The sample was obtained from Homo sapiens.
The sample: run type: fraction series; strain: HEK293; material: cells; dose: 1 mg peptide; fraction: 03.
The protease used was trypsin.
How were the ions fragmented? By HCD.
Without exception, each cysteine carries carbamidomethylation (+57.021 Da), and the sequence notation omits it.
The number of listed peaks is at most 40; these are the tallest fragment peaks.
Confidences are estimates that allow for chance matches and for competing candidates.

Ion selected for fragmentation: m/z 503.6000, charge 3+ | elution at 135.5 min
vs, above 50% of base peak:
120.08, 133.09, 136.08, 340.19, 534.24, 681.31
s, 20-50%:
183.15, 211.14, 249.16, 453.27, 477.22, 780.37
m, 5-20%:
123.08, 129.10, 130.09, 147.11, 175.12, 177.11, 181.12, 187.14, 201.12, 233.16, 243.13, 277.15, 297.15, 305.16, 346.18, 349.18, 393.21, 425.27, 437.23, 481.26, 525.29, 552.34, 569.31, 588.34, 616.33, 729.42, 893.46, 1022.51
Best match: LYPLEIVFGMNGR
Estimated probability: 99%
Other candidates: none in contention
Modified residues: none | Calculated monoisotopic mass: 1507.7857 Da | Explained intensity: 73% | Backbone bonds with an ion: 9 of 12 | From protein: Exosome complex component RRP40 (EXOSC3, Q9NQT5) | Species: Homo sapiens | Measured neutral mass: 1507.778 Da
Peak labels:
- F immonium, 120.08
- Y immonium, 136.08
- y1, 175.12
- int(PL-CO), 183.15
- int(PL), 211.14
- int(LE), 243.13
- a2, 249.16
- b2, 277.15
- int(PLE), 340.19
- y3, 346.18
- int(PLEI), 453.27
- y4, 477.22
- y5, 534.24
- int(PLEIV), 552.34
- a5, 588.34
- b5, 616.33
- y6, 681.31
- b6, 729.42
- y7, 780.37
- y8, 893.46
- y9, 1022.51